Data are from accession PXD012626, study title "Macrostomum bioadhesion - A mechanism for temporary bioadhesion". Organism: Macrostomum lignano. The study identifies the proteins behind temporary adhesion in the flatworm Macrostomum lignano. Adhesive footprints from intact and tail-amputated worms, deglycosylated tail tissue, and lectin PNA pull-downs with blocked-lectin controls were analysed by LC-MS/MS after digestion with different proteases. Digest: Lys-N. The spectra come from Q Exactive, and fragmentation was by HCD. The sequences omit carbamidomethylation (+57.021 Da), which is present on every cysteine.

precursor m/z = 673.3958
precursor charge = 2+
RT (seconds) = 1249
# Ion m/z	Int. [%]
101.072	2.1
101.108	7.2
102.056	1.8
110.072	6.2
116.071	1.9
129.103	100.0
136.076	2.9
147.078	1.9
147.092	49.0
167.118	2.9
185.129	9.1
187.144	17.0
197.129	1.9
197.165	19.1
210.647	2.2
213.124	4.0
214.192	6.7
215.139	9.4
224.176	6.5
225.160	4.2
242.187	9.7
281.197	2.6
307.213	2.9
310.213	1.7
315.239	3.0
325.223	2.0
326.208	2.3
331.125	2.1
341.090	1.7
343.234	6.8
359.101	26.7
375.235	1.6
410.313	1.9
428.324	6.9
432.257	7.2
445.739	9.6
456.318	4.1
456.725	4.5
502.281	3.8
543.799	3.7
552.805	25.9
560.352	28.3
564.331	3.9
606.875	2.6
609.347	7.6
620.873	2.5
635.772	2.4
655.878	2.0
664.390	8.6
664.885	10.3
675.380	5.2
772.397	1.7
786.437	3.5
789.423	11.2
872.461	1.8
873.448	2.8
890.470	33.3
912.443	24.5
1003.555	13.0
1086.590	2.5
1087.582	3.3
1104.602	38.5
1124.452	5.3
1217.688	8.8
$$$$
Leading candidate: KITITNDKGRLS
Conf.: near certain, 99%
Not ruled out: none in contention
PTMs: none
Precursor error: +3.4 ppm
Matched intensity: 54%
Neutral mass: 1344.777 Da
Order taken from the database: none
Peaks accounted for: 101.108 [a1], 187.144 [int IT-28], 197.129 [int IT-18], 214.192 [a2], 215.139 [int IT], 224.176 [b2-18], 225.160 [b2-17], 242.187 [b2], 315.239 [a3], 325.223 [b3-18], 326.208 [b3-17], 331.125 [int TND], 343.234 [b3], 375.235 [y3], 428.324 [a4], 432.257 [y4], 445.739 [y8(2+)], 456.318 [b4], 502.281 [y9(2+)], 543.799 [y10-18(2+)], 552.805 [y10(2+)], 560.352 [y5], 564.331 [b10(2+)], 609.347 [y11(2+)], 620.873 [b11(2+)], 664.390 [parent-18(2+)], 664.885 [parent-17(2+)], 675.380 [y6], 772.397 [y7-17], 786.437 [b7], 789.423 [y7], 872.461 [y8-18], 873.448 [y8-17], 890.470 [y8], 1003.555 [y9], 1086.590 [y10-18], 1087.582 [y10-17], 1104.602 [y10], 1217.688 [y11]